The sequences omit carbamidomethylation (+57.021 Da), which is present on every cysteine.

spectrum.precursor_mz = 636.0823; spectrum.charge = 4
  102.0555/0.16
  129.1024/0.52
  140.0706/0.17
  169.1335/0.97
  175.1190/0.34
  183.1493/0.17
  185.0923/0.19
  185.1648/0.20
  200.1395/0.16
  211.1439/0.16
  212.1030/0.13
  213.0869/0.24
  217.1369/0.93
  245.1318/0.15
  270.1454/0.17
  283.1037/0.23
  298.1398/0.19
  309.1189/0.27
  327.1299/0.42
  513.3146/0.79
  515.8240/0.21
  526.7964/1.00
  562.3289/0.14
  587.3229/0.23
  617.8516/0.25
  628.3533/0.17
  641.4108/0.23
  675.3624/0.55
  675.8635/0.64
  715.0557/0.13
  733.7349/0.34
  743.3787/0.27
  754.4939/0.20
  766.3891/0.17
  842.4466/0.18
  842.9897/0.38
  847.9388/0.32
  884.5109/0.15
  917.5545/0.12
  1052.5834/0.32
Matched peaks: 102.0555 [E immonium]; 175.1190 [y1]; 217.1369 [a2]; 245.1318 [b2]; 513.3146 [y4]; 515.8240 [y8(2+)]; 562.3289 [y14(3+)]; 641.4108 [y5]; 754.4939 [y6]; 766.3891 [y19(3+)]; 842.9897 [y14(2+)]; 884.5109 [y15-H3PO4(2+)]; 917.5545 [y7]
Proposed peptide: IMGPNYT[Phospho]PGKKEDLYLKPIQR
Chance of being right: 85%
Elemental formula: C112H182N29O34PS; Calculated mass: 2540.2862 Da; Precursor mass error: +5.4 ppm; Bonds covered: 8 of 20; Neutral mass: 2540.300 Da

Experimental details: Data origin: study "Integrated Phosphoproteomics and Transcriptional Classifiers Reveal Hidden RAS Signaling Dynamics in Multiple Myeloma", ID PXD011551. organism=Homo sapiens. The digesting enzyme was trypsin. Setup: Q Exactive Plus, HCD.